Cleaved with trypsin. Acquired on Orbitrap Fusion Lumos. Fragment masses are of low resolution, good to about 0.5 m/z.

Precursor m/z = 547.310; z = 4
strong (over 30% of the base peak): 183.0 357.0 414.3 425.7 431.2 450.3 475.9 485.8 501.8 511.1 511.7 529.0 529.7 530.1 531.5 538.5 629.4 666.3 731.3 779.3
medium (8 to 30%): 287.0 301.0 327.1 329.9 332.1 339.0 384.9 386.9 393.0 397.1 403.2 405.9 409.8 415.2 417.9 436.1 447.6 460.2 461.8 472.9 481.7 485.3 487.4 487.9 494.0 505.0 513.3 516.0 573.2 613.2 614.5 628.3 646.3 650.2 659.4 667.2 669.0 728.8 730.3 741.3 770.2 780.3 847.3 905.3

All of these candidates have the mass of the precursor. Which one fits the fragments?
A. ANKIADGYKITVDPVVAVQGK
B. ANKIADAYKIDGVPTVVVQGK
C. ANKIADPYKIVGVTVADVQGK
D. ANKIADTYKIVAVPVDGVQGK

It's B: ANKIADAYKIDGVPTVVVQGK. b and y ions matched: 9 for A, 13 for B, 4 for C and 6 for D.

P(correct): 99%
Fragment annotation:
- 332.1: y3+
- 431.2: y4+
- 530.1: y5+
- 629.4: y6+
- 730.3: y7+
- 501.8: y14+++
- 613.2: b6+
- 847.3: b8+
- 728.8: b14++
- 779.3: b15++